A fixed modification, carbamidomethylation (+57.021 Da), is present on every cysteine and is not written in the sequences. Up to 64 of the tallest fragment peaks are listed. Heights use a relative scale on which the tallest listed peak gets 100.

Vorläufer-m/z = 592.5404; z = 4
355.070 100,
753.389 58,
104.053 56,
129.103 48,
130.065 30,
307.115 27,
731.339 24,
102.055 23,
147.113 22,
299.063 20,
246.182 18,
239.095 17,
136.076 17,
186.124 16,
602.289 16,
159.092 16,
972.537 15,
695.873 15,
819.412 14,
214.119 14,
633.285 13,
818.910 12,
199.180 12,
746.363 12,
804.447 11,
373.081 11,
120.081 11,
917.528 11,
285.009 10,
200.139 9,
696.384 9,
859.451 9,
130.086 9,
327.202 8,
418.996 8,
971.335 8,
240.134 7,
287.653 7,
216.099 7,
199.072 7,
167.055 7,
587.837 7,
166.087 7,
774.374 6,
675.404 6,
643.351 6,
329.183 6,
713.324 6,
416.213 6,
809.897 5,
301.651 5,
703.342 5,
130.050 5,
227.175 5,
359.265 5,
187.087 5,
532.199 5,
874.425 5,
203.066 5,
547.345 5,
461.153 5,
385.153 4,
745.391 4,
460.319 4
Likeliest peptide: AKESWEMN[Deamidated]SEEKLEQSTIVK
Match confidence: 99%
Mods: deamidation on N8; Monoisotopic mass: 2366.1312 Da; Precursor mass error: +0.6 ppm; Matched intensity: 49%; Bonds covered: 16 of 19; From protein: Peptidyl-prolyl cis-trans isomerase FKBP4 (FKBP4, Q02790); Location: 255-274; Taxon: Homo sapiens; Neutral mass: 2366.132 Da; Stretches of unproven order: A1-K2, S9-E10, E11-K12
Labelled peaks:
| m/z | ion |
|---|---|
| 147.113 | y1 |
| 246.182 | y2 |
| 359.265 | y3 |
| 460.319 | y4 |
| 547.345 | y5 |
| 675.404 | y6 |
| 804.447 | y7 |
| 917.528 | y8 |
| 587.837 | y10^2 |
| 695.873 | y12^2 |
| 753.389 | y13^2 |
| 818.910 | y14^2 |
| 200.139 | b2 |
| 329.183 | b3 |
| 416.213 | b4 |
| 602.289 | b5 |
| 301.651 | b5^2 |
| 731.339 | b6 |
| 129.103 | y1-H2O |
| 130.086 | y1-NH3 |
| 643.351 | y11-H2O^2 |
| 809.897 | y14-H2O^2 |
| 874.425 | y15-H2O^2 |
| 713.324 | b6-H2O |
| 703.342 | a6 |
| 461.153 | int. N[Deamidated]SEE |
| 102.055 | imm(E) |
| 104.053 | imm(M) |
| 159.092 | imm(W) |
| 819.412 | y14^2 isotope |

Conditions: Organism: Homo sapiens. Conditions of this sample: strain: MCF7; material: cell line. Protease: trypsin. Fragmentation was carried out by HCD.